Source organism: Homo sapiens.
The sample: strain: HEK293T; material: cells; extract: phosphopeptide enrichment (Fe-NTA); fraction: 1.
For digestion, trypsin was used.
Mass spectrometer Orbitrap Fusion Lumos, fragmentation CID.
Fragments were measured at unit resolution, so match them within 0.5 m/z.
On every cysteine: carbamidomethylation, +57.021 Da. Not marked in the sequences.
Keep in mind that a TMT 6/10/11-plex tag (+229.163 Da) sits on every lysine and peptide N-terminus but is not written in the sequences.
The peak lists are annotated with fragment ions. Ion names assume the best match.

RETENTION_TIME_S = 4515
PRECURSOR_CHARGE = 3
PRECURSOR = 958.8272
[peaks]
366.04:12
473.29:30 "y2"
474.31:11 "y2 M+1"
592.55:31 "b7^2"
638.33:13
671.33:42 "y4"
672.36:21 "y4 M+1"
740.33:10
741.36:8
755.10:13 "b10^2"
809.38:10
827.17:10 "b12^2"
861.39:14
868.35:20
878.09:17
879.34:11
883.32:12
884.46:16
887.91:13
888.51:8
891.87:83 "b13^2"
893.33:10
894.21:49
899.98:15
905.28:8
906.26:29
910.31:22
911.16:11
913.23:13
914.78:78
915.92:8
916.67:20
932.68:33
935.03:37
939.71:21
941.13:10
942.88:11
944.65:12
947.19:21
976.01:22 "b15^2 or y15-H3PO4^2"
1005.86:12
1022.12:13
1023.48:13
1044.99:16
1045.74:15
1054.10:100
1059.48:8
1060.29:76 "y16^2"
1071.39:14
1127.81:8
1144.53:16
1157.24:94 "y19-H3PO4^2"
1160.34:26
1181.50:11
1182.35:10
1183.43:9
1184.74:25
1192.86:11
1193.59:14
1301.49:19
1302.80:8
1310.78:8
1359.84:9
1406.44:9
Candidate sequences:
- FSGFSAKPNNSGEAPSS(ph)PTPK - moderate
- FSGFSAKPNNSGEAPS(ph)SPTPK - very low
These differ only in where the modification sits.
Measured neutral mass: 2873.460 Da